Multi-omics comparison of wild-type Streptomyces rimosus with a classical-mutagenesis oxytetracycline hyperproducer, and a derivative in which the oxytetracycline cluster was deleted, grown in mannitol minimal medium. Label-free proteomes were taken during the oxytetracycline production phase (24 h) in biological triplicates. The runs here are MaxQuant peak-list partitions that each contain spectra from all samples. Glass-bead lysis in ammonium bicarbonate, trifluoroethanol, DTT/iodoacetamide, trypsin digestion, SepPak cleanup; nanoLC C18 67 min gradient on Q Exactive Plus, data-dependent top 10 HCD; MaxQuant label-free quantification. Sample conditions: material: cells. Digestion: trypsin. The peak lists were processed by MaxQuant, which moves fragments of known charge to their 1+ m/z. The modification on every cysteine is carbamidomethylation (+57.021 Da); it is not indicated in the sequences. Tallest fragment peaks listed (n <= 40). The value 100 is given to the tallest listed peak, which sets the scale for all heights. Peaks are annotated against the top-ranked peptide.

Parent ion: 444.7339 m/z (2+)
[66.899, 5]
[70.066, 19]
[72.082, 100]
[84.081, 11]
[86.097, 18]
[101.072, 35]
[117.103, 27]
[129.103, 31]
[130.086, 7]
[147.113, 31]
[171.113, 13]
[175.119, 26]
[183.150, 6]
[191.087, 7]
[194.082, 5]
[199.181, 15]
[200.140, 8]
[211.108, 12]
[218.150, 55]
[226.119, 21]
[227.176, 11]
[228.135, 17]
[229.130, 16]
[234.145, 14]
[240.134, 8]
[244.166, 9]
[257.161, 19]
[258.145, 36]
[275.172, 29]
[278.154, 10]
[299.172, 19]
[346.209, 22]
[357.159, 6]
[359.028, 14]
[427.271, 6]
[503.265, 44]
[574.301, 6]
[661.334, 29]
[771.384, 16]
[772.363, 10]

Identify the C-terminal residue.
Lysine, K.

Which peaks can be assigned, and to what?
147.11 (y1 +K); 278.15 (y2 +M); 503.27 (y4 +PQ); 574.30 (y5 +A); 661.33 (y6 +S); 228.14 (b2 +VQ); 129.10 (y1-H2O); 130.09 (y1-NH3); 771.38 (y7-H2O); 772.36 (y7-NH3); 211.11 (b2-NH3); 200.14 (a2); 357.16 (int(PQM)); 70.07 (imm P); 72.08 (imm V); 84.08 (imm K-NH3); 101.07 (imm Q)

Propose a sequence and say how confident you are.
VQSAPQMK
Reliability: 0.99

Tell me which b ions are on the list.
b2.

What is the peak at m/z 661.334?
mz=661.334; ion=y6; description=the last 6 residues (SAPQMK), charge 1+

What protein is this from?
Carbamoyl phosphate synthase small chain (carA3, A0ABY3ZBT9), residues 169 to 176.